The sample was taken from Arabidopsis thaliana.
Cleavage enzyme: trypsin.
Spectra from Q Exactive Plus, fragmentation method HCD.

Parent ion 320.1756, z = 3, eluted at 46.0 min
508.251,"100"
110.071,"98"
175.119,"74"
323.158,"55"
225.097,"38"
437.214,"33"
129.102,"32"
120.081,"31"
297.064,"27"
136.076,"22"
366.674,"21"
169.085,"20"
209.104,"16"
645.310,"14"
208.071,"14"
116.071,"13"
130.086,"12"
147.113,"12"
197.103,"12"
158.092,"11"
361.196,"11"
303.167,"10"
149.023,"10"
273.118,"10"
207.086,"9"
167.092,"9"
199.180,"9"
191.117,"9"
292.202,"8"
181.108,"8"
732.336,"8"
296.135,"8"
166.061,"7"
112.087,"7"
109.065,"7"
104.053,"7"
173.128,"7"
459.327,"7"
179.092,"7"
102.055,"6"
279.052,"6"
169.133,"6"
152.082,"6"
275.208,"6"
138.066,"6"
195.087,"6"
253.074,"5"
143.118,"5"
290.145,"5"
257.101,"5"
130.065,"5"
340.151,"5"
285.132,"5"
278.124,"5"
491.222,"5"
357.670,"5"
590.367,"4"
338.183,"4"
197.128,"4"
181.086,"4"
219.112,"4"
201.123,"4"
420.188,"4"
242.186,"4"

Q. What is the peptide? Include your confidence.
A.
  ILSHAFDR, 99%

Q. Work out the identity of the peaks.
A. 110.071 is immonium H | 112.087 is immonium R-NH3 | 120.081 is immonium F | 158.092 is y1-NH3 | 173.128 is internal LS-CO | 175.119 is y1 | 181.108 is internal HA-CO | 197.103 is internal SH-CO | 199.180 is a2 | 201.123 is internal LS | 207.086 is internal SH-H2O | 209.104 is internal HA | 219.112 is y3 2+ | 225.097 is internal SH | 273.118 is y2-NH3 | 278.124 is internal SHA-H2O | 290.145 is y2 | 296.135 is internal SHA | 323.158 is y5 2+ | 338.183 is internal LSH | 357.670 is y6-H2O 2+ | 366.674 is y6 2+ | 420.188 is y3-NH3 | 437.214 is y3 | 491.222 is y4-NH3 | 508.251 is y4 | 645.310 is y5 | 732.336 is y6

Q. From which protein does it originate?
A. Heat shock 70 kDa protein 14 (HSP70-14, Q9S7C0), residues 220 to 227 (not unique: other genes encoding it, 7).

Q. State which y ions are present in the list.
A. y1, y2, y3, y4, y5 and y6.